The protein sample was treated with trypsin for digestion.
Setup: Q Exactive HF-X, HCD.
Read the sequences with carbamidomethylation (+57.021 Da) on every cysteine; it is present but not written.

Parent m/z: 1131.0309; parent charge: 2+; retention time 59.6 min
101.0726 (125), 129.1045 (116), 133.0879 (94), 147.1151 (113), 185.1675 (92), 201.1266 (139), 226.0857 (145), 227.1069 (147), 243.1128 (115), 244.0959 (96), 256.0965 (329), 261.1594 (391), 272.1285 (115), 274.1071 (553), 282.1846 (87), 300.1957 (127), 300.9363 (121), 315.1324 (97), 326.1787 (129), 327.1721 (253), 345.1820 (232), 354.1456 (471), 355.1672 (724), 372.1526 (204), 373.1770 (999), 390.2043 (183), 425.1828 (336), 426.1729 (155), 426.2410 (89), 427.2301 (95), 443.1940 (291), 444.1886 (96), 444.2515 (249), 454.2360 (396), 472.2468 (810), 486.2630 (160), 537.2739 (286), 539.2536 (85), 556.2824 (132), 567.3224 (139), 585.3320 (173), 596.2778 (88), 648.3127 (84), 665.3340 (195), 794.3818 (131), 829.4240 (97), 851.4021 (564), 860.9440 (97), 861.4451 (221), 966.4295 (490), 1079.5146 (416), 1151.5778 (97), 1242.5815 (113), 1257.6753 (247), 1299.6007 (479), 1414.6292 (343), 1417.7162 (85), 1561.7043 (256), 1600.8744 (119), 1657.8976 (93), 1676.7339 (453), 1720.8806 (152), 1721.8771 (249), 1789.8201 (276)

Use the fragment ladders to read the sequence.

Precursor m/z 1131.0309 at 2+ works out to 2260.047 Da neutral mass.

y series (read from the C-terminus; start 19.018, water plus a proton):
y1 147.1151: +128.0973 = K
y? 261.1594: +114.0443 = a mass that would fit N, or G + G
y? 390.2043: +129.0449 = E
y? 537.2739: +147.0696 = F
y? 665.3340: +128.0601 = Q
y? 794.3818: +129.0478 = E
y? 851.4021: +57.0203 = G
y? 966.4295: +115.0274 = D
y? 1079.5146: +113.0851 = L/I
y? 1242.5815: +163.0669 = Y
y? 1299.6007: +57.0192 = G
y? 1414.6292: +115.0285 = D
y? 1561.7043: +147.0751 = F
y? 1676.7339: +115.0296 = D
y? 1789.8201: +113.0862 = L/I
The gap from the last y ion to the whole peptide (MH+) is 471.23, which corresponds to a gap that this step does not resolve

Start at 1.007 (a proton) and follow the b series from the N-terminus:
b? 274.1071: +273.0998 = maybe C(+57.02) + L/I, or S + W; order not shown
b? 373.1770: +99.0699 = V
b? 472.2468: +99.0698 = V
b? 585.3320: +113.0852 = L/I

Partial sequence: <273.0998>VVLDFDGYLDGEQFE<114.0443>K. Each L may be isoleucine.

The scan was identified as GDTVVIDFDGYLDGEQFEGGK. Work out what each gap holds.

- GDT: calculated 273.096, observed 273.0998
- GG: calculated 114.043, observed 114.0443
Total: 2260.017 Da calculated, 2260.047 Da from the precursor.

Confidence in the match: 0.99
Matched peaks:
373.18: b4
472.25: b5
355.17: b4-H2O
851.40: y8
274.11: b3
966.43: y9
1299.60: y12
1676.73: y15
1079.51: y10
454.24: b5-H2O
261.16: y3
1414.63: y13
256.10: b3-H2O
537.27: y5
1789.82: y16
1561.70: y14
444.25: a5
345.18: a4
665.33: y6
390.20: y4
585.33: b6
201.13: int(TV)
567.32: b6-H2O
794.38: y7
300.20: int(TVV)
101.07: imm(Q)
129.10: y1-H2O
147.12: y1
1242.58: y11
315.13: int(GEQ)
829.42: b8-H2O
282.18: int(TVV-H2O)
648.31: y6-NH3
Apparently also in the isolation window: ENQALGQAVENAEVDVPEVMIEQETEM[Oxidation]LKK, charge 3, m/z 1129.90; its peaks: b2 244.10, b4 443.19, b5 556.28, y9 1151.58, y14 1720.88